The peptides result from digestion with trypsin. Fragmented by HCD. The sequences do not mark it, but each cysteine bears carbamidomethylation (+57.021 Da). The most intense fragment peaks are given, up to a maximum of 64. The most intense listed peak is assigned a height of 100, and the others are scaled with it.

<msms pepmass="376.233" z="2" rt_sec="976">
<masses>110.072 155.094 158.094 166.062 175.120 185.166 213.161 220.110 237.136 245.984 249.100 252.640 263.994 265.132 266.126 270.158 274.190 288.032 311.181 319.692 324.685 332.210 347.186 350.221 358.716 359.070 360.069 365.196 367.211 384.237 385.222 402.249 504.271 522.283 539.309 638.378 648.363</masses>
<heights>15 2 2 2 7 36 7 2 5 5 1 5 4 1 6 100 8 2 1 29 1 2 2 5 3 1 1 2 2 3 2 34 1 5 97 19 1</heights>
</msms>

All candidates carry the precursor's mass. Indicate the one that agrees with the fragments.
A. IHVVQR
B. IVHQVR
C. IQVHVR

IVHQVR (B). Matched ions (b and y): 5 for A, 9 for B and 4 for C.

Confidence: very strong, 99%
Matched peaks: 110.07 = imm(H), 158.09 = y(1)-NH3, 175.12 = y(1), 185.17 = a(2), 213.16 = b(2), 237.14 = internal VH, 266.13 = internal HQ, 270.16 = y(4)++, 274.19 = y(2), 311.18 = y(5)-NH3++, 319.69 = y(5)++, 332.21 = b(3)-H2O, 350.22 = b(3), 365.20 = internal VHQ, 384.24 = y(3)-H2O, 385.22 = y(3)-NH3, 402.25 = y(3), 522.28 = y(4)-NH3, 539.31 = y(4), 638.38 = y(5)